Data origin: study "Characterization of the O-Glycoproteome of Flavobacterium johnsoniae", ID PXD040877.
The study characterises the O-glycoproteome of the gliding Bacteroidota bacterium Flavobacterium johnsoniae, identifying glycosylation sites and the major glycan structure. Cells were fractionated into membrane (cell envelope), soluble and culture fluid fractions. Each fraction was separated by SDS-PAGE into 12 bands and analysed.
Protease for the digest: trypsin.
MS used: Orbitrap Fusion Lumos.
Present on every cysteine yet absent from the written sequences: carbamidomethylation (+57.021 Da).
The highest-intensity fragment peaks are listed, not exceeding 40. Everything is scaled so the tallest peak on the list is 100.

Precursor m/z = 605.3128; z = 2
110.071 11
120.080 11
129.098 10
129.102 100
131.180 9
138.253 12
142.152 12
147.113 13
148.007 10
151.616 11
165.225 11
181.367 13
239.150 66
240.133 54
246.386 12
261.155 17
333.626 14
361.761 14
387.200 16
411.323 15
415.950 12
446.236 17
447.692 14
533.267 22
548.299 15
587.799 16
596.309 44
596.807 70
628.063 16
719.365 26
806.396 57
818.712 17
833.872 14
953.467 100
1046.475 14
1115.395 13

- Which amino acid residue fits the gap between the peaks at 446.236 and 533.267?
  That is a gap of 87.031, so it matches serine (S) (residue mass 87.032).

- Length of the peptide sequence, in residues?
  The peptide has 11 residues.

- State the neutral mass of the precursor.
  From (m/z − 1.00728) × 2 we get 1208.611 Da.

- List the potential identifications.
  1. QKFSSVSNANK (99%)

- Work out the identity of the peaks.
  120.08 (immonium F), 129.10 (y1-H2O+), 147.11 (y1+), 239.15 (b2-H2O+), 240.13 (b2-NH3+), 261.16 (y2+), 387.20 (b3-NH3+), 446.24 (y4+), 533.27 (y5+), 596.31 (parent-H2O++), 719.37 (y7+), 806.40 (y8+), 953.47 (y9+)

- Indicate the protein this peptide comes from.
  Peptidase (Fjoh_1097, A5FKZ1), residues 81 to 91.